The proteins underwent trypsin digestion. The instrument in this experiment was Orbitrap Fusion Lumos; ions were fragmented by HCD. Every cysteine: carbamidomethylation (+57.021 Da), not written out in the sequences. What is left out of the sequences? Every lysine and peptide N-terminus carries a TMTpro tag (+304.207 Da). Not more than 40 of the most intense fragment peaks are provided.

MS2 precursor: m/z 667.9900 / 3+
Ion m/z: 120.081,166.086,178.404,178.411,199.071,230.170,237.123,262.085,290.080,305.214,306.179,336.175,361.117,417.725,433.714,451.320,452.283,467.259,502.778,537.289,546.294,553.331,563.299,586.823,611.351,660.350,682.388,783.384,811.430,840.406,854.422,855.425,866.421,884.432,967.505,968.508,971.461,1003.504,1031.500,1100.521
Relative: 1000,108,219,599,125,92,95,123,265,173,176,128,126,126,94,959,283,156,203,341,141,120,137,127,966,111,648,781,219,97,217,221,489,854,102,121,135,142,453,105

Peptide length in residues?
It contains 11 residues.

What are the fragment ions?
451.320 y1 +K, 611.351 y2 +C, 306.179 y2++, 682.388 y3 +A, 811.430 y4 +E, 971.461 y5 +C, 452.283 b1 +F, 553.331 b2 +T, 783.384 b4 +DD, 884.432 b5 +T, 1031.500 b6 +F, 1100.521 y6-H2O, 866.421 b5-H2O, 1003.504 a6, 262.085 int CE-CO, 290.080 int CE, 361.117 int CEA, 120.081 imm F, 305.214 tag ion

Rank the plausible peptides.
FTDDTFCEACK
Estimated probability: 99%
Runners-up: none close